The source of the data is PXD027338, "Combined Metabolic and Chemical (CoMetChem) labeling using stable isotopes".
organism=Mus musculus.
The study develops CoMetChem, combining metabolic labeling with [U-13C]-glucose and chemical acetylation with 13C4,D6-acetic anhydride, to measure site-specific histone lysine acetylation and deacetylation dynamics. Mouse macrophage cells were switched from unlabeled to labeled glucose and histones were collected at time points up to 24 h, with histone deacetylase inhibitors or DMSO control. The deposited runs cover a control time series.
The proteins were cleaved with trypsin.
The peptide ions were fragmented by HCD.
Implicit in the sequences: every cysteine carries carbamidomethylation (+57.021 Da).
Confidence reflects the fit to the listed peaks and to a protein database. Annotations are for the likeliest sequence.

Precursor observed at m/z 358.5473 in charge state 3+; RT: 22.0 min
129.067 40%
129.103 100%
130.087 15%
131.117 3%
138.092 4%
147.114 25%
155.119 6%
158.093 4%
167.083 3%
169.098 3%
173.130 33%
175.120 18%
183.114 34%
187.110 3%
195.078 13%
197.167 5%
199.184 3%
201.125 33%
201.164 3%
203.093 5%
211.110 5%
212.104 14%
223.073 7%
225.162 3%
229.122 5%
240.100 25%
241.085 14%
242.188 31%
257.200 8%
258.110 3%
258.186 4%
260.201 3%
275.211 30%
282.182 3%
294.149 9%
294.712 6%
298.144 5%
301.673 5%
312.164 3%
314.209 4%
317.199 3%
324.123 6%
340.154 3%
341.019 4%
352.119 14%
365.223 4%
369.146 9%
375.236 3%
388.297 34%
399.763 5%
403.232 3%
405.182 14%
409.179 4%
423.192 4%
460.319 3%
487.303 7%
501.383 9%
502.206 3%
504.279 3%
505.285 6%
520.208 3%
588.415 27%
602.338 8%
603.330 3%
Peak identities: 147.114 is y1 | 275.211 is y2 | 388.297 is y3 | 501.383 is y4 | 588.415 is y5 | 294.712 is y5^2+ | 258.110 is b2 | 129.103 is y1-H2O | 130.087 is y1-NH3 | 257.200 is y2-H2O | 258.186 is y2-NH3 | 399.763 is y7-H2O^2+ | 240.100 is b2-H2O | 241.085 is b2-NH3 | 369.146 is b3-H2O | 314.209 is int(SIL)
Best match: EQEVSILKK (prob. 95%)
Calculated monoisotopic mass: 1072.6128 Da; Mass error: +6.7 ppm; Share of listed intensity explained: 44%; Bonds covered: 6 of 8; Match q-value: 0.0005; Protein match: Myosin-9 (Myh9, Q8VDD5); Species: Mus musculus